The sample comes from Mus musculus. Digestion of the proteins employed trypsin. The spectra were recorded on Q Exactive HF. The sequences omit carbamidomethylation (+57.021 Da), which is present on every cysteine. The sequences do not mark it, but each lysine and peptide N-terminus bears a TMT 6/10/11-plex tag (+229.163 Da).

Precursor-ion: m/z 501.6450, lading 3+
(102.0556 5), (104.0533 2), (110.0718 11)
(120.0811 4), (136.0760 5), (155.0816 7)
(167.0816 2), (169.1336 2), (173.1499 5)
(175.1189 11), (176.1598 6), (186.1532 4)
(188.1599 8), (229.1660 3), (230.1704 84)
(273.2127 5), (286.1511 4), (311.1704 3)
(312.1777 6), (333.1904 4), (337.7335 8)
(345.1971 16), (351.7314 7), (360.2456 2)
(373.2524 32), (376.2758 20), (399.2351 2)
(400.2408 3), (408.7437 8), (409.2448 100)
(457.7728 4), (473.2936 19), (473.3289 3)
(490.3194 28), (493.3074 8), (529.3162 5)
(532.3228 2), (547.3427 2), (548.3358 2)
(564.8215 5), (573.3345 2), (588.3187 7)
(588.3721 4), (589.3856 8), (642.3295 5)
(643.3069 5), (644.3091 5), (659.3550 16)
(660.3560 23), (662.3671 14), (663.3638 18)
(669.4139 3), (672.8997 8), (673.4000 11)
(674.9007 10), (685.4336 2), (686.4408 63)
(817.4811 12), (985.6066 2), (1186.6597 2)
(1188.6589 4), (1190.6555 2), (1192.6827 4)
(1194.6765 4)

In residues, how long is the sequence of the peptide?
7 residues in total.

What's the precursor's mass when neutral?
Result 1501.913 Da; calc: (m/z − 1.00728) × 3.

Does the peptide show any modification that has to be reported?
No.

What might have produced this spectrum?
1. DKDPVNK 99%

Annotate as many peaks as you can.
* 230.1704 = tag ion
* 311.1704 = internal PVN
* 345.1971 = b1
* 351.7314 = b2++
* 376.2758 = y1
* 400.2408 = b3-H2O++
* 409.2448 = b3++
* 457.7728 = b4++
* 473.2936 = y2-NH3
* 490.3194 = y2
* 589.3856 = y3
* 669.4139 = y4-NH3
* 685.4336 = b2-NH3
* 686.4408 = y4
* 817.4811 = b3

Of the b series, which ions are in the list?
b1, b2, b3 and b4.

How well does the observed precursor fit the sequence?
Taking 501.6430 as the calculated m/z, the error equals +3.9 ppm.

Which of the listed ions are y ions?
y1, y2, y3 and y4.

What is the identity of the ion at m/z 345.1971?
Peak at m/z 345.1971, assigned b1: the first residue (D), charge 1+.